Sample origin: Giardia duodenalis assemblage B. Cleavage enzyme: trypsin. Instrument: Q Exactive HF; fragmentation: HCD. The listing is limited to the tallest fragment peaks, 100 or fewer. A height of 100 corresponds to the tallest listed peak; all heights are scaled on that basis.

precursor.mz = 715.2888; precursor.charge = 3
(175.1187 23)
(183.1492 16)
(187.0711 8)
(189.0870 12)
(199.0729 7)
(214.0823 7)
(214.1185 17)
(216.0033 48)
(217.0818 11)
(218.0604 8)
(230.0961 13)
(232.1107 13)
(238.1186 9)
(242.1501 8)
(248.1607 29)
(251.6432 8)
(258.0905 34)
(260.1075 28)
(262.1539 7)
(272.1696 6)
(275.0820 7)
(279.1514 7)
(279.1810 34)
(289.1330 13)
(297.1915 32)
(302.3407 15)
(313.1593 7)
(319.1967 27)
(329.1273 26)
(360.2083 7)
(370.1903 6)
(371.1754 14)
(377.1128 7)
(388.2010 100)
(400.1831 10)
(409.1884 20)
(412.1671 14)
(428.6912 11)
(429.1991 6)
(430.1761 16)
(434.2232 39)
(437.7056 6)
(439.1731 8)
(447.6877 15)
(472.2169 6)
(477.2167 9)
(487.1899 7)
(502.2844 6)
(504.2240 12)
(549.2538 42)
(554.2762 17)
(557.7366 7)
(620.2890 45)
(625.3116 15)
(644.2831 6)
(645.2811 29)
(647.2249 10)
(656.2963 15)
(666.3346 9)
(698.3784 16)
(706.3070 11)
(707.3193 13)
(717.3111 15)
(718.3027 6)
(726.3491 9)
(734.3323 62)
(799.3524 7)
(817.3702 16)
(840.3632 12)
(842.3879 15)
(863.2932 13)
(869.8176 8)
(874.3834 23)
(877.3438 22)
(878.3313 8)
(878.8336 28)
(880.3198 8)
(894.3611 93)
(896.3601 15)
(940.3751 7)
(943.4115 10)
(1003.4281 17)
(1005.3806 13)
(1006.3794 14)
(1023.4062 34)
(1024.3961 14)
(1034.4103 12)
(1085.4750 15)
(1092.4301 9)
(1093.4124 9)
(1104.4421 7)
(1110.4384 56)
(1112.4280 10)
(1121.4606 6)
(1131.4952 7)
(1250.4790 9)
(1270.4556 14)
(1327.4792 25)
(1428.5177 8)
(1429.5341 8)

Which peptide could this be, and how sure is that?
KC[+57.0215]VPC[+57.0215]ATGC[+57.0215]SEC[+57.0215]NADDATK [almost certain, 99%]

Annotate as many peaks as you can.
187.0711	int AD
189.0870	int SE-28
199.0729	int SE-18
217.0818	int SE
218.0604	int GC[+57.0215]
230.0961	int PC[+57.0215]-28
232.1107	int C[+57.0215]V-28
248.1607	y2
258.0905	int PC[+57.0215]
260.1075	int C[+57.0215]V
275.0820	int C[+57.0215]N
289.1330	b2
319.1967	y3
329.1273	int PC[+57.0215]A
360.2083	a3
370.1903	b3-18
371.1754	b3-17
377.1128	int C[+57.0215]SE
388.2010	b3
400.1831	b7-18^2+
409.1884	b7^2+
428.6912	b8-18^2+
430.1761	int PC[+57.0215]AT
434.2232	y4
437.7056	b8^2+
439.1731	y8-17^2+
447.6877	y8^2+
549.2538	y5
620.2890	y6
645.2811	b5
647.2249	int PC[+57.0215]ATGC[+57.0215]
717.3111	y7-17
734.3323	y7
799.3524	b7-18
817.3702	b7
869.8176	y16-18^2+
874.3834	b8
877.3438	y8-17
878.8336	y16^2+
894.3611	y8
1005.3806	y9-18
1006.3794	y9-17
1023.4062	y9
1034.4103	b9
1092.4301	y10-18
1093.4124	y10-17
1104.4421	b10-17
1110.4384	y10
1121.4606	b10
1250.4790	b11
1270.4556	y11
1327.4792	y12
1428.5177	y13

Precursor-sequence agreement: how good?
Compared with the calculated m/z (715.2886), the error amounts to +0.3 ppm.

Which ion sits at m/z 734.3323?
You are looking at y7 at m/z 734.3323, which corresponds to the last 7 residues (NADDATK), charge 1+.

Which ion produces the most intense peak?
Assignment for m/z 388.2010: b3, i.e. the first 3 residues (KCV), charge 1+.

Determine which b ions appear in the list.
b2, b3, b5, b7, b8, b9, b10 and b11.